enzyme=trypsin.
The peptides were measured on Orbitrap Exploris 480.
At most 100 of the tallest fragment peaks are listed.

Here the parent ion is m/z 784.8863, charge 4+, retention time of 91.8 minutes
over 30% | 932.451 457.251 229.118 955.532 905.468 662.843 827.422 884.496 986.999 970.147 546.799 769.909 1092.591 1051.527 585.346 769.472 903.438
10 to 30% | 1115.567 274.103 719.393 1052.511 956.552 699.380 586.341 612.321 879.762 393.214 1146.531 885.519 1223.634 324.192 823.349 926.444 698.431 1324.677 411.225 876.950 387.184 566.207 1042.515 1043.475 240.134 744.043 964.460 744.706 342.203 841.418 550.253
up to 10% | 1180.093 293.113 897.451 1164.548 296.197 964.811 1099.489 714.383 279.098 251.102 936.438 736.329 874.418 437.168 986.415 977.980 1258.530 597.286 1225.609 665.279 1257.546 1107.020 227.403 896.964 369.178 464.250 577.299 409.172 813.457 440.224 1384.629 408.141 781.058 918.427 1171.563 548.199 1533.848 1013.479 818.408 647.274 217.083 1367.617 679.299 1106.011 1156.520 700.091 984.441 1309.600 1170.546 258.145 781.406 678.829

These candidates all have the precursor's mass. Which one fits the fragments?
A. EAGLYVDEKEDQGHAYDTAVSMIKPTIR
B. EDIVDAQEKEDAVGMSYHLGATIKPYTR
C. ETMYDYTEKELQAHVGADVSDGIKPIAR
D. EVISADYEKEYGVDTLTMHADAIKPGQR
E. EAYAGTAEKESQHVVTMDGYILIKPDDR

Answer: D (EVISADYEKEYGVDTLTMHADAIKPGQR). A count of matched b and y ions gives 0 for A, 1 for B, 3 for C, 32 for D and 1 for E.

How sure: 99%
Ions assigned: int(DT) at 217.083, b2 at 229.118, int(EK-H2O) at 240.134, int(DY-CO) at 251.102, int(EK) at 258.145, int(SAD) at 274.103, int(DY) at 279.098, int(YE) at 293.113, b3-H2O at 324.192, b3 at 342.203, int(DYE) at 408.141, b4-H2O at 411.225, int(SADY) at 437.168, y4-NH3 at 440.224, y4 at 457.251, y10++ at 546.799, int(YEKE) at 550.253, y5 at 585.346, b6-H2O at 597.286, y11++ at 612.321, y12++ at 662.843, y6 at 698.431, y13++ at 719.393, y20+++ at 744.043, y7 at 769.472, y14++ at 769.909, y15++ at 827.422, y22+++ at 841.418, y16++ at 876.950, y23+++ at 879.762, y8 at 884.496, y17-NH3++ at 896.964, y24+++ at 903.438, y17++ at 905.468, b25+++ at 926.444, y25+++ at 932.451, y9 at 955.532, y26+++ at 970.147, y18++ at 986.999, y19-H2O++ at 1042.515, y19++ at 1051.527, y10 at 1092.591, y20++ at 1115.567, b10-H2O at 1146.531, b10 at 1164.548, y21++ at 1180.093, y11 at 1223.634, b11-H2O at 1309.600, y12 at 1324.677, b12 at 1384.629